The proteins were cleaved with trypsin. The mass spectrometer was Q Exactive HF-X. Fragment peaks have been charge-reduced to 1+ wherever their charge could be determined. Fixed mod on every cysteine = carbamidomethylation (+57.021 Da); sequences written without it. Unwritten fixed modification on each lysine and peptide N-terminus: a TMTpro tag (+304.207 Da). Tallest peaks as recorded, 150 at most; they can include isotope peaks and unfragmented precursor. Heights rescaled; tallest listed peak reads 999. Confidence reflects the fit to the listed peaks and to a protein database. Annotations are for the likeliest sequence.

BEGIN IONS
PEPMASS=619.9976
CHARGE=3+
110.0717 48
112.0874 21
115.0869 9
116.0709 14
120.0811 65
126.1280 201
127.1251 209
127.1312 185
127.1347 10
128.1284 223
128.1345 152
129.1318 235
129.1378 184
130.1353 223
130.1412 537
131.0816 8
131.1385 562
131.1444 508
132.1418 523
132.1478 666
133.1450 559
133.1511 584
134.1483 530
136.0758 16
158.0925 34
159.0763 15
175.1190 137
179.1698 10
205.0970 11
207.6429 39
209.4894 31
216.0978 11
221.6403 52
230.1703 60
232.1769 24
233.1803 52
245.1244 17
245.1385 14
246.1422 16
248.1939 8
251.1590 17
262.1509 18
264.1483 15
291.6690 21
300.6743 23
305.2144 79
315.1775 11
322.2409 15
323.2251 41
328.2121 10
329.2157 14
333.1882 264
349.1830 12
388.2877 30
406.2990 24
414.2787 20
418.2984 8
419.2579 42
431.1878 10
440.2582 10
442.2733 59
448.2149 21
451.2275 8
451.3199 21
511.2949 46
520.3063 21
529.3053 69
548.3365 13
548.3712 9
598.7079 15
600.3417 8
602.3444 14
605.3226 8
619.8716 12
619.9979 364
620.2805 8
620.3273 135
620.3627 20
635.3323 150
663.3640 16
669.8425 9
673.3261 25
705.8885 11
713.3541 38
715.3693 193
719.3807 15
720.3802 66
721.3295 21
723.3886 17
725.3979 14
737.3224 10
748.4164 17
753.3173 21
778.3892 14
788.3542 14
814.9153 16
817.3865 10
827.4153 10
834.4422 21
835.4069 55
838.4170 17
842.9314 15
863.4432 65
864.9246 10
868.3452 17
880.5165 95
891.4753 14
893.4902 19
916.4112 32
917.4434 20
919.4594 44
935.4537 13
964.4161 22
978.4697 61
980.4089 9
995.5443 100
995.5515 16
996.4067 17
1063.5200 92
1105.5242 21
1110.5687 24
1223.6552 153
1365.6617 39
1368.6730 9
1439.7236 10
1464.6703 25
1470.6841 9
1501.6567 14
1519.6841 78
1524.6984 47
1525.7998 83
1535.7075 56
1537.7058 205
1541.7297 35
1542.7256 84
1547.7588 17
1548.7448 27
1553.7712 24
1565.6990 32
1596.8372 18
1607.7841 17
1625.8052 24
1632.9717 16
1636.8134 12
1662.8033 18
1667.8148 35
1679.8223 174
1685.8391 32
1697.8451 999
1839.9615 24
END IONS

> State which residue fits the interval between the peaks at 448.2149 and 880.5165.
It works out to 432.3016, which fits lysine (K) with a TMTpro tag (residue mass 432.3021).

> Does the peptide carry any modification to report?
Yes, it carries deamidation on N5.

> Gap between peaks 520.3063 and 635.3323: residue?
The distance between the peaks is 115.0260, which fits the residue mass of aspartate (D), 115.0269.

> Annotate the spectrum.
y1 +R: 175.1190
y2 +S: 262.1509
y3 +A: 333.1882
y4 +D: 448.2149
y5 +K: 880.5165
y6 +D: 995.5443
y7 +N[+0.9840]: 1110.5687
y8 +L: 1223.6552
y9^2 +D: 669.8425
y10 +T: 1439.7236
b1 +N: 419.2579
b2 +T: 520.3063
b3 +D: 635.3323
b4 +L: 748.4164
b5 +N[+0.9840]: 863.4432
b6 +D: 978.4697
b7^2 +K: 705.8885
b8 +D: 1525.7998
b9 +A: 1596.8372
y1-NH3: 158.0925
y2-NH3: 245.1244
y3-H2O: 315.1775
y4-NH3: 431.1878
y4-NH3^2: 216.0978
parent^3: 619.9979
N[+0.9840]DK internal: 663.3640
N[+0.9840]DKD internal: 778.3892
R-NH3 immonium: 112.0874
tag ion: 305.2144
reporter: 126.1280
reporter: 127.1251
reporter: 127.1312
reporter: 127.1347
reporter: 128.1284
reporter: 128.1345
reporter: 129.1318
reporter: 129.1378
reporter: 130.1353
reporter: 130.1412
reporter: 131.1385
reporter: 131.1444
reporter: 132.1418
reporter: 132.1478
reporter: 133.1450
reporter: 133.1511
reporter: 134.1483
parent^3 isotope: 620.3273

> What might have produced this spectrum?
NTDLN[+0.9840]DKDASR - 0.99